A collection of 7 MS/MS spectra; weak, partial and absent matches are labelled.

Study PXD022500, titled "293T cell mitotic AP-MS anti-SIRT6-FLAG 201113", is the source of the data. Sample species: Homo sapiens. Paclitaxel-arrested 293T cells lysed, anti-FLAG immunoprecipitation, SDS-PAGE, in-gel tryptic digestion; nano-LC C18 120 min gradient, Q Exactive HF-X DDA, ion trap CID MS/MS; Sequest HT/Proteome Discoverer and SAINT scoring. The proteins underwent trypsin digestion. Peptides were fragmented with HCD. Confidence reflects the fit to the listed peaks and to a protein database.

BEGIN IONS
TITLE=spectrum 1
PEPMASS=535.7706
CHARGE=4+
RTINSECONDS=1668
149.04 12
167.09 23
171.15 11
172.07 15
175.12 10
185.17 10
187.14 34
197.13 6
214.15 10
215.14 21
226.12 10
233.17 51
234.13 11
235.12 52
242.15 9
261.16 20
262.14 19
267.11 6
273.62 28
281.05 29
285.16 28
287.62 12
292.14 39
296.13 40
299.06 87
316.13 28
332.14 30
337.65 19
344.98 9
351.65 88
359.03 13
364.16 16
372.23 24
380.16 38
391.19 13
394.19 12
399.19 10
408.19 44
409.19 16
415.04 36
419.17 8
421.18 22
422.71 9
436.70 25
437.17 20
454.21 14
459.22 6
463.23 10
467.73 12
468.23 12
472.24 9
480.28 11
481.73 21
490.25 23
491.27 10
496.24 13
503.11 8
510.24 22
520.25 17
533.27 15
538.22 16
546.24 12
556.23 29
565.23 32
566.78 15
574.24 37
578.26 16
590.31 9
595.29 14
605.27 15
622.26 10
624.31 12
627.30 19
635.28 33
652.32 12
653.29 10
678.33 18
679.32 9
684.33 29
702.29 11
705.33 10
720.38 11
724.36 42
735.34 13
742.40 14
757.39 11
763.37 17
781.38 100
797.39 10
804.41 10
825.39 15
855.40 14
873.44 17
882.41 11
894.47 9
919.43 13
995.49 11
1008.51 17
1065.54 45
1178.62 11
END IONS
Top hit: HPDSHQLFIGNLPH(cam)EVDK
ID confidence: 0.75
Also possible: something unlisted (0.25)
Peak assignments: b2+ 235.12 | y2+ 262.14 | internal IGN 285.16 | b5++ 287.62 | b3-H2O+ 332.14 | b6++ 351.65 | y6++ 391.19 | b7-H2O++ 399.19 | b7++ 408.19 | b4-H2O+ 419.17 | internal PH(cam)E 421.18 | b4+ 437.17 | y4-H2O+ 472.24 | b8++ 481.73 | y4+ 490.25 | y8-NH3++ 496.24 | internal PH(cam)EV 520.25 | y9++ 533.27 | a5+ 546.24 | b5-H2O+ 556.23 | internal PDSHQ 565.23 | b10++ 566.78 | b5+ 574.24 | internal PH(cam)EVD 635.28 | y5+ 684.33 | b6+ 702.29 | y6-H2O+ 763.37 | y6+ 781.38 | y7+ 894.47 | y8+ 1008.51 | y9+ 1065.54 | y10+ 1178.62

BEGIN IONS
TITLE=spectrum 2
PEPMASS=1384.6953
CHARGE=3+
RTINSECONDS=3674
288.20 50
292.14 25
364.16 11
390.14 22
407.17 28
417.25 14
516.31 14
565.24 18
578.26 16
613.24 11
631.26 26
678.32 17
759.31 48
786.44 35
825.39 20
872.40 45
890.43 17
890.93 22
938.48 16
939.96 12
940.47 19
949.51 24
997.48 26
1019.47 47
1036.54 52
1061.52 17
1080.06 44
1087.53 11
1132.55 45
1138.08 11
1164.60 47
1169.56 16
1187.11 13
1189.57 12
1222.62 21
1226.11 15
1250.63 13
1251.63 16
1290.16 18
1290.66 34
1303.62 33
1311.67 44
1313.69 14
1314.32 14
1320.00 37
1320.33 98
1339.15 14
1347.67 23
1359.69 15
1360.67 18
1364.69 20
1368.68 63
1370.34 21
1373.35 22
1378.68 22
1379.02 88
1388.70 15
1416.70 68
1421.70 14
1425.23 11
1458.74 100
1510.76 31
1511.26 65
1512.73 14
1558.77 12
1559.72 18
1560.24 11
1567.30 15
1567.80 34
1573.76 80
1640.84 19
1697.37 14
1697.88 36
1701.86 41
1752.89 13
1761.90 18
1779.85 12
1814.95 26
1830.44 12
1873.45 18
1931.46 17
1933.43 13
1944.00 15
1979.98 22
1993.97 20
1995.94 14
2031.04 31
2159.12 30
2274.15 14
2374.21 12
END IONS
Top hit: H(cam)PDSHQLFIGNLPHEVDKSELKDFFQSYGNVVELR
ID confidence: 0.65
Also possible: something unlisted (0.35)
Peak assignments: y2+ 288.20 | b2+ 292.14 | internal PHE 364.16 | b3+ 407.17 | y3+ 417.25 | y4+ 516.31 | internal PDSHQ 565.24 | internal PHEVD 578.26 | b5+ 631.26 | internal PDSHQL 678.32 | b6+ 759.31 | y7+ 786.44 | b7+ 872.40 | b15++ 890.43 | b15++ isotope 890.93 | b16++ 939.96 | b16++ isotope 940.47 | y8+ 949.51 | b17++ 997.48 | b8+ 1019.47 | y9+ 1036.54 | b18++ 1061.52 | y18++ 1080.06 | b9+ 1132.55 | y10+ 1164.60 | b20++ 1169.56 | y20++ 1187.11 | b10+ 1189.57 | b21++ 1226.11 | y21++ 1251.63 | b22++ 1290.16 | b22++ isotope 1290.66 | b11+ 1303.62 | y11+ 1311.67 | y34+++ 1320.00 | y34+++ isotope 1320.33 | b23-NH3++ 1339.15 | b23++ 1347.67 | y23-H2O++ 1359.69 | y23++ 1368.68 | precursor-H2O+++ 1378.68 | precursor-NH3+++ 1379.02 | a12+ 1388.70 | b12+ 1416.70 | y24++ 1425.23 | y12+ 1458.74 | y26++ 1510.76 | y26++ isotope 1511.26 | b26++ 1558.77 | y27++ 1567.30 | y27++ isotope 1567.80 | y13+ 1573.76 | y28++ 1640.84 | y29++ 1697.37 | y29++ isotope 1697.88 | y14+ 1701.86 | y30-NH3++ 1752.89 | b15+ 1779.85 | y15+ 1814.95 | y32++ 1873.45 | y16+ 1944.00 | y17+ 2031.04 | y18+ 2159.12 | y19+ 2274.15

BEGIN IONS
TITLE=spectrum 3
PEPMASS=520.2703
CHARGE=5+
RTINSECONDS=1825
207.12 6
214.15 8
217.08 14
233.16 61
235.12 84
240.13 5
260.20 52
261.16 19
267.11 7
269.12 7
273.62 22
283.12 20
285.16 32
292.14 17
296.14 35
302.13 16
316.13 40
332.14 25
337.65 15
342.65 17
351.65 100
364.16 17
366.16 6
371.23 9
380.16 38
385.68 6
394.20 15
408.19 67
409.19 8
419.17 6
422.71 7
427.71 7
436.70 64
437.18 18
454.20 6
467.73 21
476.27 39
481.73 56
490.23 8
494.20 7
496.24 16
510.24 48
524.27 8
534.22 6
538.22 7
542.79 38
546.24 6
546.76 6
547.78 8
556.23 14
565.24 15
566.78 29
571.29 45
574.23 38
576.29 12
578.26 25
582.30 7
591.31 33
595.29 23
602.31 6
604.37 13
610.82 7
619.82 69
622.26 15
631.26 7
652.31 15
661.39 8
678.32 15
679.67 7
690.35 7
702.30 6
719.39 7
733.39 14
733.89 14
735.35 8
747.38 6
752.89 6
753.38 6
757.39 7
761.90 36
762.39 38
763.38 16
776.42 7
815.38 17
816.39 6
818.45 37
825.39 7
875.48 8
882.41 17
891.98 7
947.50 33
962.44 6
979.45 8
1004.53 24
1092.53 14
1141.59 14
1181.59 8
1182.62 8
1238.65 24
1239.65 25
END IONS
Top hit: HPDSHQLFIGNLPHEVD(cam)KSELK
ID confidence: 0.30
Also possible: HPDSHQLFIGNLPHEVDK(cam)SELK (0.25); HPDSHQLFIGNLPH(cam)EVDKSELK (0.10); HPDSHQLFIGNLPHE(cam)VDKSELK (0.05); something unlisted (0.30)
Too few site-determining ions to place the modification firmly.
Peak assignments (top candidate): a2+ 207.12 | internal SE 217.08 | internal LF-CO 233.16 | b2+ 235.12 | y2+ 260.20 | internal LF 261.16 | internal HE 267.11 | internal IGN 285.16 | b3-H2O+ 332.14 | b6-H2O++ 342.65 | b6++ 351.65 | internal PHE 364.16 | y3-H2O+ 371.23 | b7++ 408.19 | a4+ 409.19 | b4-H2O+ 419.17 | b4+ 437.18 | y4+ 476.27 | b8++ 481.73 | a5+ 546.24 | b5-H2O+ 556.23 | internal PDSHQ 565.24 | b10++ 566.78 | y9++ 571.29 | b5+ 574.23 | y5+ 604.37 | y10-H2O++ 610.82 | y10++ 619.82 | internal PDSHQL 678.32 | b6+ 702.30 | y12++ 733.39 | y12++ isotope 733.89 | y13-H2O++ 752.89 | y13-NH3++ 753.38 | y13++ 761.90 | y13++ isotope 762.39 | internal PHEVD(cam)K 763.38 | y6+ 776.42 | b7+ 815.38 | y14++ 818.45 | y7+ 875.48 | y15++ 891.98 | b8+ 962.44 | y8+ 1004.53 | y9+ 1141.59 | y10+ 1238.65 | y10+ isotope 1239.65

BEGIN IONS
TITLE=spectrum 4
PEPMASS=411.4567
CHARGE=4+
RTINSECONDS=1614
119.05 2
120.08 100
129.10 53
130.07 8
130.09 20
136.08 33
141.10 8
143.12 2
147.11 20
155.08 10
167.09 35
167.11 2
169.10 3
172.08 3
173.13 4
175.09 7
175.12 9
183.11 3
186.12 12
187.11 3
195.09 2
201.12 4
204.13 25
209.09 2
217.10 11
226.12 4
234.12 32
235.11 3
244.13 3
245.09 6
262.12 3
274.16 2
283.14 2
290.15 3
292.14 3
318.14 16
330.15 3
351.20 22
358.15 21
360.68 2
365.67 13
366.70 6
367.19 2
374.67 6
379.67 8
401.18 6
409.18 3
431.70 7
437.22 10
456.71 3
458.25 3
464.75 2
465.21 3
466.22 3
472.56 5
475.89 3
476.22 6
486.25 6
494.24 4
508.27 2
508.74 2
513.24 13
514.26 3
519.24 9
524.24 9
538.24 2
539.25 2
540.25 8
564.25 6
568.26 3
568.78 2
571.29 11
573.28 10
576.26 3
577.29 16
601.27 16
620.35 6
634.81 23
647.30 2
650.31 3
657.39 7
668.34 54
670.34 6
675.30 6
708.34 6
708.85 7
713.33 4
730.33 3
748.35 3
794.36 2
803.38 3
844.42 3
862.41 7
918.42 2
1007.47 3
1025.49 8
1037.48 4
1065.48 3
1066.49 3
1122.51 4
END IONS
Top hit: INFDKYH(cam)PGYFGK
ID confidence: 0.90
Also possible: none close
Peak assignments: imm. F 120.08 | y1-H2O+ 129.10 | y1-NH3+ 130.09 | imm. Y 136.08 | y1+ 147.11 | internal PG 155.08 | y2-H2O+ 186.12 | y2-NH3+ 187.11 | y2+ 204.13 | internal NF-CO 234.12 | internal DK 244.13 | internal NF 262.12 | internal H(cam)P 292.14 | internal PGY 318.14 | internal YH(cam)-CO 330.15 | y3+ 351.20 | internal YH(cam) 358.15 | internal PGYF 465.21 | y11+++ 472.56 | internal KYH(cam) 486.25 | y8++ 513.24 | y9-NH3++ 568.78 | y5+ 571.29 | y9++ 577.29 | internal DKYH(cam) 601.27 | y10++ 634.81 | y6+ 668.34 | y11++ 708.34 | y11++ isotope 708.85 | y7+ 862.41 | y8+ 1025.49

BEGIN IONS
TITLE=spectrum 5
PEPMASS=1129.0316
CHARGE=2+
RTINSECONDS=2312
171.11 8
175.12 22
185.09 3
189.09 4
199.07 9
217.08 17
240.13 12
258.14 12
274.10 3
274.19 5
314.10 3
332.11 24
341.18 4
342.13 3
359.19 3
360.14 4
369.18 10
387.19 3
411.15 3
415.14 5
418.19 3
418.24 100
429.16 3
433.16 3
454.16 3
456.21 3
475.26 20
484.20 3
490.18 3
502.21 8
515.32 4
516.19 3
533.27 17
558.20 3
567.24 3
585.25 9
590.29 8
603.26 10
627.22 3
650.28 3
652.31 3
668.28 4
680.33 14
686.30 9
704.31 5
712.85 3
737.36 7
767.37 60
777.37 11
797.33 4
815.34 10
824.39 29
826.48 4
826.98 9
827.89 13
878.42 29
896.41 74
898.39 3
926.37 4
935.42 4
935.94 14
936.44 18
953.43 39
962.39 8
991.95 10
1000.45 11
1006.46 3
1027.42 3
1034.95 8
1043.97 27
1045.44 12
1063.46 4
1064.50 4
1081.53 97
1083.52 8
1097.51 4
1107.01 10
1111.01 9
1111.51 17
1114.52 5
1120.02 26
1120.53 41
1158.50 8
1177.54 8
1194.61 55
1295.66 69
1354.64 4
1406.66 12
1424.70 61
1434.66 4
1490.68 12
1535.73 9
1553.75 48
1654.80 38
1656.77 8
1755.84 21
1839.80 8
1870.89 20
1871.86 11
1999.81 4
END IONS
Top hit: GLSEDTTEETLKE(cam)SFDGSVR
ID confidence: 0.60
Also possible: GLSEDTTEETLK(cam)ESFDGSVR (0.15); something unlisted (0.25)
Too few site-determining ions to place the modification firmly.
Peak assignments (top candidate): b2+ 171.11 | y1+ 175.12 | internal SE-CO 189.09 | internal SE-H2O 199.07 | internal SE 217.08 | b3-H2O+ 240.13 | b3+ 258.14 | internal E(cam)S 274.10 | y2+ 274.19 | internal SED-H2O 314.10 | internal SED 332.11 | internal TEE-H2O 342.13 | a4+ 359.19 | internal TEE 360.14 | b4-H2O+ 369.18 | b4+ 387.19 | y4+ 418.24 | internal SEDT 433.16 | b5-H2O+ 484.20 | b5+ 502.21 | y5+ 533.27 | b6-H2O+ 585.25 | b6+ 603.26 | y6+ 680.33 | b7-H2O+ 686.30 | b7+ 704.31 | y12++ 712.85 | y7+ 767.37 | y13++ 777.37 | b8-H2O+ 815.34 | y14++ 827.89 | y15++ 878.42 | y8-H2O+ 935.42 | y16++ 935.94 | y16++ isotope 936.44 | y8+ 953.43 | b9+ 962.39 | y17-NH3++ 991.95 | y17++ 1000.45 | y18++ 1043.97 | b10-H2O+ 1045.44 | y9-NH3+ 1064.50 | y9+ 1081.53 | precursor-H2O++ 1120.02 | precursor-H2O++ isotope 1120.53 | b11-H2O+ 1158.50 | y10+ 1194.61 | y11+ 1295.66 | y12+ 1424.70 | b13+ 1490.68 | y13-H2O+ 1535.73 | y13+ 1553.75 | y14+ 1654.80 | y15+ 1755.84 | b16+ 1839.80

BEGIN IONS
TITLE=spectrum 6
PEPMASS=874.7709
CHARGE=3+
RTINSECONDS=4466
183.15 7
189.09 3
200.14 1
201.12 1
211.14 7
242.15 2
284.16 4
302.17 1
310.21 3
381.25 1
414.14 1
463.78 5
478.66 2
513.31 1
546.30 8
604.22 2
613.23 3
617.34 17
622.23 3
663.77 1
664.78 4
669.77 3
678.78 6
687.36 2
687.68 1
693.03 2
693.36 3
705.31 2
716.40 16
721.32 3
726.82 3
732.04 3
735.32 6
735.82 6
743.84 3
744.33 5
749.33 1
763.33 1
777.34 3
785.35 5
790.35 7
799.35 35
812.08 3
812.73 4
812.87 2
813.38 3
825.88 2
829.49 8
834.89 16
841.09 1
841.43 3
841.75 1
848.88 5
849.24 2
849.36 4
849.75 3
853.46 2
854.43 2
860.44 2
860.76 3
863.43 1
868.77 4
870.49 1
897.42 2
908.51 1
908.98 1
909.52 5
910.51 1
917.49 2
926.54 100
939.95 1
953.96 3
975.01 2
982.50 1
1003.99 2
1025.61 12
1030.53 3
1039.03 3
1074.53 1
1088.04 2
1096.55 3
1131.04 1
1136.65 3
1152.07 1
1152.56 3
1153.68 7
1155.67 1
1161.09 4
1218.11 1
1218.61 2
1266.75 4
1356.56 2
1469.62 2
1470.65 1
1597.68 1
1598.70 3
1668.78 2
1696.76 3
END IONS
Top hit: TSIEDQDELSSLLQVPLVAGTVNR plus a calcium ion in place of two protons (+37.947 Da), site not determined
ID confidence: 0.90
Also possible: none close
Peak assignments: internal PL-CO 183.15 | b2+ 189.09 | internal SI 201.12 | internal PL 211.14 | internal LQ 242.15 | b3-H2O+ 284.16 | b3+ 302.17 | internal VPL 310.21 | internal PLVA 381.25 | y9++ 463.78 | y10++ 513.31 | y5+ 546.30 | y6+ 617.34 | y7+ 716.40 | y22+++ 812.08 | y8+ 829.49 | y23+++ 841.09 | y23+++ isotope 841.43 | precursor-H2O+++ 868.77 | y9-NH3+ 909.52 | y9+ 926.54 | y18++ 975.01 | y10+ 1025.61 | y19-NH3++ 1030.53 | y19++ 1039.03 | y20-NH3++ 1088.04 | y20++ 1096.55 | y11-NH3+ 1136.65 | y21-H2O++ 1152.07 | y21-NH3++ 1152.56 | y12+ 1266.75 | b12+ 1356.56 | b13+ 1469.62 | b14+ 1597.68 | a15+ 1668.78 | b15+ 1696.76

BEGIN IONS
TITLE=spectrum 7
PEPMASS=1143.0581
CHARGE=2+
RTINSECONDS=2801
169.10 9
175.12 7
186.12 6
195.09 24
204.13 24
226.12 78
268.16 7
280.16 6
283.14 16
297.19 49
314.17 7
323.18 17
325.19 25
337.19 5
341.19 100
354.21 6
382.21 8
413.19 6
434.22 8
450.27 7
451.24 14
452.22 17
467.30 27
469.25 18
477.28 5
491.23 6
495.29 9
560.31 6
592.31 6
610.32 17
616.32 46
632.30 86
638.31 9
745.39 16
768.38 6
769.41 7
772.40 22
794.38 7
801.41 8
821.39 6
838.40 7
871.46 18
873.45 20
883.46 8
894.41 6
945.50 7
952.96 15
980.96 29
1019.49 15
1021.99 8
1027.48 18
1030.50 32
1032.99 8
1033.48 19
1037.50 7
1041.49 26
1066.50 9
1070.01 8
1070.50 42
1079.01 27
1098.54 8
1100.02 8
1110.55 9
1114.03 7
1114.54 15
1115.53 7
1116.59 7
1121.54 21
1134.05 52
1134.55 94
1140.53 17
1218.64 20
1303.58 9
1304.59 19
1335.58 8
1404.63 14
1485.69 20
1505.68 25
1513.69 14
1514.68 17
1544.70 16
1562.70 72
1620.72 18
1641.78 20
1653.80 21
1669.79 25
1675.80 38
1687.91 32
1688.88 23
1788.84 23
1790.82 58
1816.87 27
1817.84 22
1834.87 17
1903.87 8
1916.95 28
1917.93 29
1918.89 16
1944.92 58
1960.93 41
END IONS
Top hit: no confident match